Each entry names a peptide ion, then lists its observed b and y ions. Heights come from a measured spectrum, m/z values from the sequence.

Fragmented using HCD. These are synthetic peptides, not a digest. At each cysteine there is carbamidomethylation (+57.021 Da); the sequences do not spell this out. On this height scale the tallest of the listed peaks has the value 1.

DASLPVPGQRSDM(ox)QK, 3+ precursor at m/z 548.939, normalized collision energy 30
147.113 (Intensität 0.042) = y1+
187.071 (Intensität 0.167) = b2+
274.103 (Intensität 0.215) = b3+
275.171 (Intensität 0.008) = y2+
387.187 (Intensität 0.012) = b4+
422.207 (Intensität 0.025) = y3+
531.753 (Intensität 1.000) = y9++
581.288 (Intensität 0.055) = y10++
629.814 (Intensität 0.804) = y11++
686.356 (Intensität 0.085) = y12++
729.872 (Intensität 0.129) = y13++
965.447 (Intensität 0.011) = y8+
1062.500 (Intensität 0.265) = y9+

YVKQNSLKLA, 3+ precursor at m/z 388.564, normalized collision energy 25
203.139 (Intensität 0.199) = y2+
222.663 (Intensität 0.011) = y4++
260.150 (Intensität 0.011) = b4++
263.139 (Intensität 0.149) = b2+
266.179 (Intensität 0.040) = y5++
317.171 (Intensität 0.020) = b5++
323.200 (Intensität 0.005) = y6++
331.234 (Intensität 0.213) = y3+
360.687 (Intensität 0.031) = b6++
387.229 (Intensität 0.013) = y7++
391.234 (Intensität 0.037) = b3+
417.229 (Intensität 0.003) = b7++
444.318 (Intensität 0.185) = y4+
451.277 (Intensität 1.000) = y8++
481.277 (Intensität 0.013) = b8++
500.811 (Intensität 0.854) = y9++
519.293 (Intensität 0.068) = b4+
531.350 (Intensität 0.105) = y5+
537.819 (Intensität 0.035) = b9++
633.336 (Intensität 0.029) = b5+
645.393 (Intensität 0.051) = y6+
720.367 (Intensität 0.014) = b6+
773.452 (Intensität 0.085) = y7+
833.452 (Intensität 0.021) = b7+
901.547 (Intensität 0.005) = y8+
961.547 (Intensität 0.005) = b8+

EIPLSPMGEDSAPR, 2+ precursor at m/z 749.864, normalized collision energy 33
175.119 (Intensität 0.031) = y1+
243.134 (Intensität 0.088) = b2+
272.172 (Intensität 0.053) = y2+
340.187 (Intensität 0.053) = b3+
343.209 (Intensität 0.023) = y3+
430.241 (Intensität 0.192) = y4+
431.690 (Intensität 0.013) = y8++
453.271 (Intensität 0.011) = b4+
480.216 (Intensität 0.247) = y9++
523.732 (Intensität 0.266) = y10++
540.303 (Intensität 0.017) = b5+
545.268 (Intensität 0.072) = y5+
628.801 (Intensität 0.414) = y12++
674.310 (Intensität 0.032) = y6+
685.343 (Intensität 0.016) = y13++
731.332 (Intensität 0.206) = y7+
862.372 (Intensität 0.112) = y8+
959.425 (Intensität 1.000) = y9+
1046.457 (Intensität 0.565) = y10+
1159.541 (Intensität 0.111) = y11+
1256.594 (Intensität 0.236) = y12+

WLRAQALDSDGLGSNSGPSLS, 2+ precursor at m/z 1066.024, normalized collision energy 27
300.171 (Intensität 0.042) = b2+
403.219 (Intensität 1.000) = y4+
456.272 (Intensität 0.277) = b3+
460.240 (Intensität 0.729) = y5+
527.309 (Intensität 0.132) = b4+
547.272 (Intensität 0.314) = y6+
655.367 (Intensität 0.469) = b5+
661.315 (Intensität 0.229) = y7+
726.405 (Intensität 0.310) = b6+
748.347 (Intensität 0.178) = y8+
805.369 (Intensität 0.428) = y9+
836.408 (Intensität 0.269) = b16++
839.489 (Intensität 0.731) = b7+
864.919 (Intensität 0.207) = b17++
913.445 (Intensität 0.141) = b18++
916.443 (Intensität 0.060) = y19++
918.453 (Intensität 0.153) = y10+
954.516 (Intensität 0.669) = b8+
956.961 (Intensität 0.572) = b19++
975.474 (Intensität 0.341) = y11+
1013.503 (Intensität 0.488) = b20++
1041.548 (Intensität 0.244) = b9+
1156.575 (Intensität 0.567) = b10+
1177.533 (Intensität 0.176) = y13+
1213.596 (Intensität 0.144) = b11+
1326.680 (Intensität 0.773) = b12+
1383.702 (Intensität 0.249) = b13+
1470.734 (Intensität 0.179) = b14+
1584.776 (Intensität 0.217) = b15+
1671.808 (Intensität 0.171) = b16+
1728.830 (Intensität 0.148) = b17+